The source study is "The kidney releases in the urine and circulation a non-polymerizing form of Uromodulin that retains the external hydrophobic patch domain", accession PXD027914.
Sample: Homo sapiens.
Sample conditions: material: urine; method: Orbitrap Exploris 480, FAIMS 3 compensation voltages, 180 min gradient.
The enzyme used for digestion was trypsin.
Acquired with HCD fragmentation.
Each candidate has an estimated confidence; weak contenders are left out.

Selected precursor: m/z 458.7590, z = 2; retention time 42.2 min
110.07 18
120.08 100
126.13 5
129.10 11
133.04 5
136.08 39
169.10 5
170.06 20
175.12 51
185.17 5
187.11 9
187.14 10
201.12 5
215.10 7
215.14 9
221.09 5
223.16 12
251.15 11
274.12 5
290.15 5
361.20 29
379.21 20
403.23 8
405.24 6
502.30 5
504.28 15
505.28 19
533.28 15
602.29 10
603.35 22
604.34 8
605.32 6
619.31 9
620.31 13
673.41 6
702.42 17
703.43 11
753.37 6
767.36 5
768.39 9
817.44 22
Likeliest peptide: VDVTEVVR
Match probability: 0.99
Not ruled out: none in contention
Mods: none; Theoretical neutral mass: 915.5025 Da; Explained intensity: 22%; Bonds covered: 5 of 7; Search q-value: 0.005; Measured neutral mass: 915.503 Da; Peptide ends: one end was not made by the enzyme; Residues whose order the peaks leave open: E5-V7
Fragment annotation: 175.12 y1, 187.11 a2, 215.10 b2, 502.30 y4, 603.35 y5, 702.42 y6, 817.44 y7